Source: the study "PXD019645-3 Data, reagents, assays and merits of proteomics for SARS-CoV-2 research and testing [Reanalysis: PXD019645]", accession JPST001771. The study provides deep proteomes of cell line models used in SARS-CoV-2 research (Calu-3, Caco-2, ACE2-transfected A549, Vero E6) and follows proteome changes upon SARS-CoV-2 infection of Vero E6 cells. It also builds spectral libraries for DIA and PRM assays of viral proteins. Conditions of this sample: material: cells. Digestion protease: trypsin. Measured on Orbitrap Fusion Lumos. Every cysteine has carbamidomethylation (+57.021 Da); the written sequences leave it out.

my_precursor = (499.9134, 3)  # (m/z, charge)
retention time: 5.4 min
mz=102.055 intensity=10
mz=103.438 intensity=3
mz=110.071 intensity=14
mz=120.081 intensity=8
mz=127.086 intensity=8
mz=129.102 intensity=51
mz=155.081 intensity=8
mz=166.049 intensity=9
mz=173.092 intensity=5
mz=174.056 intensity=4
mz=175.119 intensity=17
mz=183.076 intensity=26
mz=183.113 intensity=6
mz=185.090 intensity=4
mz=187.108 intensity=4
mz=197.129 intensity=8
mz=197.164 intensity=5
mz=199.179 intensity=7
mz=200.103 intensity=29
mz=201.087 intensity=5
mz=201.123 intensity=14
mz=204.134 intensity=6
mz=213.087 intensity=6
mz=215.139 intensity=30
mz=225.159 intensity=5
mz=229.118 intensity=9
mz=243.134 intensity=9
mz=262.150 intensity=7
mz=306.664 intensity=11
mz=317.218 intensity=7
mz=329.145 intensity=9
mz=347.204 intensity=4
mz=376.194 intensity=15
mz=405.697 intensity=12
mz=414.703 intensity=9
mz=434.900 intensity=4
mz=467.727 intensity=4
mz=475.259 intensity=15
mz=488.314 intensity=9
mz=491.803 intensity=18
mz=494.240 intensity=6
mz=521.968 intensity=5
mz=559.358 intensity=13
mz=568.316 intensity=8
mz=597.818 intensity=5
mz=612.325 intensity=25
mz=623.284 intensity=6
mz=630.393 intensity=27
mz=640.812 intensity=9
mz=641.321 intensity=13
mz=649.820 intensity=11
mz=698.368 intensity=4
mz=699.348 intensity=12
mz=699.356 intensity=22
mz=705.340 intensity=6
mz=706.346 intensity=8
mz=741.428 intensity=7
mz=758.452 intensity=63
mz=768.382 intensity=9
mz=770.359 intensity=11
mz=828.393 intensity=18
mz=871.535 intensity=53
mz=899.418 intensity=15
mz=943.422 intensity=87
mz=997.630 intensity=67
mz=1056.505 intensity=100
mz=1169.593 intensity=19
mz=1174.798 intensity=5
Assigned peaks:
- y1, 175.12
- y2, 262.15
- y3, 376.19
- y4, 475.26
- y5, 612.33
- y5++, 306.66
- y6, 699.36
- y7, 828.39
- y7++, 414.70
- y8, 943.42
- y9, 1056.51
- y10, 1169.59
- y11++, 649.82
- b2, 200.10
- b3, 329.15
- y7-H2O++, 405.70
- y11-H2O++, 640.81
- y12-NH3++, 705.34
- b2-NH3, 183.08
- precursor-NH3+++, 494.24
- internal-LD-CO, 201.12
- internal-EI-CO, 215.14
- internal-LD, 229.12
- internal-EI, 243.13
- imm. E, 102.06
- imm. H, 110.07
Best hit: AQEILDESHVNSR, 0.99
Calculated monoisotopic mass: 1496.7219 Da; Intensity explained: 51%; Bonds covered: 11 of 12; Neutral mass: 1496.718 Da; Order not fixed by the main ion series: A1-Q2